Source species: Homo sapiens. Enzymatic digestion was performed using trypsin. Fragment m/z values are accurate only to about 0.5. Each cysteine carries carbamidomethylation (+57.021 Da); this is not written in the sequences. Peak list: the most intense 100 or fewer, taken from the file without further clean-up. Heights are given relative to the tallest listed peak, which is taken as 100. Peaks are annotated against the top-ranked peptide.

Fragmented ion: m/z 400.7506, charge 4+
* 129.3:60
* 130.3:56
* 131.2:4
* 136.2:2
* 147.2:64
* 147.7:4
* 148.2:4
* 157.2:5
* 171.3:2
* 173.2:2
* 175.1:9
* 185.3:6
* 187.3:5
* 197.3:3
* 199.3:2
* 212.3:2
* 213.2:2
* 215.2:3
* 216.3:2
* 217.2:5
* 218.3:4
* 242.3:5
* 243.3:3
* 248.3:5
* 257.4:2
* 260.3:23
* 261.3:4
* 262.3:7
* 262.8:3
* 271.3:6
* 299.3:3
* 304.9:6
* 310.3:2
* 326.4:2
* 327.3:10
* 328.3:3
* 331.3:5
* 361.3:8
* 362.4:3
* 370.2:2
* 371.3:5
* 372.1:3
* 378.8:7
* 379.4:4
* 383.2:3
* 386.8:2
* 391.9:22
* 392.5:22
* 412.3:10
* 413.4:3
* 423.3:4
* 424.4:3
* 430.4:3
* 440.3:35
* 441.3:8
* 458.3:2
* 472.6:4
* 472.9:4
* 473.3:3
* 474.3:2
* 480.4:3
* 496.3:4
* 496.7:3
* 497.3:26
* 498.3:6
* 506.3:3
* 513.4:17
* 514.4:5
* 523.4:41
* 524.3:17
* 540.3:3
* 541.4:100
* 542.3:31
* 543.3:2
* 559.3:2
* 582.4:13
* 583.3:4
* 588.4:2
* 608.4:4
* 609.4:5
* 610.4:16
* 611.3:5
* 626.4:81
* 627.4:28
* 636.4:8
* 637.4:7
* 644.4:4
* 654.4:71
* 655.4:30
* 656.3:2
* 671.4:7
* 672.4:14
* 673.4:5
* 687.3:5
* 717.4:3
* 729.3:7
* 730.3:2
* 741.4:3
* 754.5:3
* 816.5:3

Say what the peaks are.
541.4 = b11-H2O²⁺ | 626.4 = b13-H2O²⁺ | 147.2 = y1 | 129.3 = b3²⁺ | 672.4 = y13²⁺ | 331.3 = y3

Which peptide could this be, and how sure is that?
KAGAITLPFVTVALAK (high, 90%)

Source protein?
Rotatin (RTTN, Q86VV8), residues 1753 to 1768.

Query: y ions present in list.
y1, y3 and y13.